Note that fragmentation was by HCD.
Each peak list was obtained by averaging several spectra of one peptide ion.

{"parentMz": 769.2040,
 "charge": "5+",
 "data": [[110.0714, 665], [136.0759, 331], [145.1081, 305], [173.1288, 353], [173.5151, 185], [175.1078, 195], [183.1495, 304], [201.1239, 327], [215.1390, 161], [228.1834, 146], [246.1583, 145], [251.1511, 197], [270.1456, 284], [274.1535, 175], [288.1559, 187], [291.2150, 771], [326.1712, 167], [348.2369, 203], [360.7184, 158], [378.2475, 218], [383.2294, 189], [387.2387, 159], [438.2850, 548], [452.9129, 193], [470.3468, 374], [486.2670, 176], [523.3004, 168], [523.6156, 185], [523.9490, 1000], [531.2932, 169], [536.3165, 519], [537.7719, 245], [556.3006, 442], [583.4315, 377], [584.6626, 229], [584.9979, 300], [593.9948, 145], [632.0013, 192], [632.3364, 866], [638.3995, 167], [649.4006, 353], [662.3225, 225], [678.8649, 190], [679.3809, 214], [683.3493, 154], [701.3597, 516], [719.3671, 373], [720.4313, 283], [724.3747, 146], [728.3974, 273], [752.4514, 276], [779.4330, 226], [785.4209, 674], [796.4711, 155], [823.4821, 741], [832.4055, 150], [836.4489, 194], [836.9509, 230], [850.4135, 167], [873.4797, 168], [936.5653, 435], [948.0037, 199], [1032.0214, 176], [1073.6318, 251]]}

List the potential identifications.
#1 [+144.1021]-EIGSSTMPHK[+144.1021]VNPIDFENAEGNLHLANSLFK[+144.1021]	very strong, 99%

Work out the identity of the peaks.
291.22: y1, 438.29: y2, 638.40: y4, 752.45: y5, 823.48: y6, 936.57: y7, 1073.63: y8, 779.43: y13^2+, 836.45: y14^2+, 1032.02: y17^2+, 274.15: b1, 387.24: b2, 531.29: b4, 719.37: b6, 850.41: b7, 678.86: b10^2+, 452.91: b10^3+, 728.40: b11^2+, 785.42: b12^2+, 523.95: b12^3+, 556.30: b13^3+, 593.99: b14^3+, 948.00: b15^2+, 632.34: b15^3+, 724.37: b17^3+, 701.36: b6-H2O, 832.41: b7-H2O, 246.16: a1, 173.13: internal-SL-CO, 201.12: internal-SL, 251.15: internal-LH, 326.17: internal-PID, 720.43: internal-PHK[+144.1021]VN, 110.07: immonium H, 145.11: cleaved tag, 836.95: y14^2+ 13C